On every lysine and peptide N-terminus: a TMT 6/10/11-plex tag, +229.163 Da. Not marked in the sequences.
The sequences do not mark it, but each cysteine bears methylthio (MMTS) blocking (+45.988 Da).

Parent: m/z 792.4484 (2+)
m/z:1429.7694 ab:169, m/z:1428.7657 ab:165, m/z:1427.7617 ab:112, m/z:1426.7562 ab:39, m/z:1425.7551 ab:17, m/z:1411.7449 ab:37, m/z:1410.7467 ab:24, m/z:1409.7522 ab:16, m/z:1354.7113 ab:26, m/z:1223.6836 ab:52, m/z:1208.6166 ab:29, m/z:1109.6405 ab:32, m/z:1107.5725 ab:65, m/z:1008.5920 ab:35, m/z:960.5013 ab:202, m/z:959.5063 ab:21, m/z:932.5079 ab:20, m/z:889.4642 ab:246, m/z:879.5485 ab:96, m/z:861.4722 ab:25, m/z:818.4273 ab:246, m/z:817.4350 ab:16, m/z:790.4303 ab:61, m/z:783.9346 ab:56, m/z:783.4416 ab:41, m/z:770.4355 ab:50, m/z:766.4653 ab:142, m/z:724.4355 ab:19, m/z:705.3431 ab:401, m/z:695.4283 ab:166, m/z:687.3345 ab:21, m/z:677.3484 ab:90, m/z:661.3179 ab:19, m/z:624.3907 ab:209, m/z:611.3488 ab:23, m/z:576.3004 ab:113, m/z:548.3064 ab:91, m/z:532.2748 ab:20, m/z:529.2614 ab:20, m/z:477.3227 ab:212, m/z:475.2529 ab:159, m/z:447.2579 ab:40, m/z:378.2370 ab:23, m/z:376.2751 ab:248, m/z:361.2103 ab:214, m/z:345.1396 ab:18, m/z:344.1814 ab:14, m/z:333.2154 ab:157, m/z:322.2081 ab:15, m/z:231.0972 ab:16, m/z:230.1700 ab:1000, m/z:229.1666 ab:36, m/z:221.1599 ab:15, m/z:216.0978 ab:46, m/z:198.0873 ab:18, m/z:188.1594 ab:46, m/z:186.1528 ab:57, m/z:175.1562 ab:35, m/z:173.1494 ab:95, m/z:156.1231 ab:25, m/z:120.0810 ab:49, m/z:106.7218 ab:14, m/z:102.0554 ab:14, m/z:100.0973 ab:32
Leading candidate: MNTELAAFTK
Match probability: 99%
Modified residues: only the fixed ones
Chemical formula: C65[13C]8H120N14[15N]2O20S
Explained intensity: 80%
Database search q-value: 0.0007
Precursor neutral mass: 1582.882 Da
Peptide ends: one end was not made by the enzyme
Order taken from the database: none
Interpreted peaks:
230.1700 whole tag
705.3431 b4
376.2751 y1
889.4642 b6
818.4273 b5
361.2103 b1
477.3227 y2
624.3907 y3
960.5013 b7
695.4283 y4
475.2529 b2
333.2154 a1
766.4653 y5
576.3004 b3
879.5485 y6
548.3064 a3
677.3484 a4
1107.5725 b8
790.4303 a5
783.9346 precursor-NH3^2+
1223.6836 y9
120.0810 imm(F)
216.0978 NT internal
783.4416 precursor-H2O^2+
447.2579 a2
1008.5920 y7
1109.6405 y8
1208.6166 b9
861.4722 a6
687.3345 b4-H2O
932.5079 a7
345.1396 NTE internal
198.0873 NT-H2O internal
231.0972 TE internal
102.0554 imm(E)
344.1814 TEL internal

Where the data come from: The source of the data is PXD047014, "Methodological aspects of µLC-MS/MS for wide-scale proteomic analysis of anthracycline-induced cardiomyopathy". Taxon: Oryctolagus cuniculus. Sample conditions: strain: New Zealand White; material: left ventricular myocardium; tmt channels: daunorubicin-treated and saline control, 3 animals each. The proteins had been digested by trypsin. Run on Q Exactive, fragmented with HCD.